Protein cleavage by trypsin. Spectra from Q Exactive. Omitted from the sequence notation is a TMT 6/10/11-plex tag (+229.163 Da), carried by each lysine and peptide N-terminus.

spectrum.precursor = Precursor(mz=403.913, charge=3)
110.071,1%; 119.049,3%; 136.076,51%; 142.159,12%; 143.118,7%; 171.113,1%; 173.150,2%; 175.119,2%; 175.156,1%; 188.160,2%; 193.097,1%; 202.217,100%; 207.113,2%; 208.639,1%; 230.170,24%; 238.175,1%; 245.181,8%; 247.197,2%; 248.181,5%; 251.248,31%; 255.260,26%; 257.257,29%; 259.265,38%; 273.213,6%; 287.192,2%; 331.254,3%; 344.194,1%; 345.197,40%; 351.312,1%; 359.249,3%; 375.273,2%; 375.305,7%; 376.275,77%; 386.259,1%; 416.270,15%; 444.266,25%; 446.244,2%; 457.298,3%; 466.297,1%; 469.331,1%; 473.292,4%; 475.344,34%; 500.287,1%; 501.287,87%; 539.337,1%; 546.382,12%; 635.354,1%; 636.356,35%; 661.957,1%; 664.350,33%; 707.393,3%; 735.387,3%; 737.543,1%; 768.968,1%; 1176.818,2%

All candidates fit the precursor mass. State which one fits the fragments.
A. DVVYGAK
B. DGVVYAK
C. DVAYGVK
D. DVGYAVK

Answer: D, DVGYAVK.

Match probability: 95%
What each peak is: immonium Y 136.076 | internal-AV-CO 143.118 | internal-AV 171.113 | tag ion 230.170 | y2²⁺ 238.175 | b1 345.197 | y1-NH3 359.249 | y1 376.275 | a2 416.270 | b2 444.266 | a3 473.292 | y2 475.344 | b3 501.287 | y3 546.382 | a4 636.356 | b4 664.350 | a5 707.393 | b5 735.387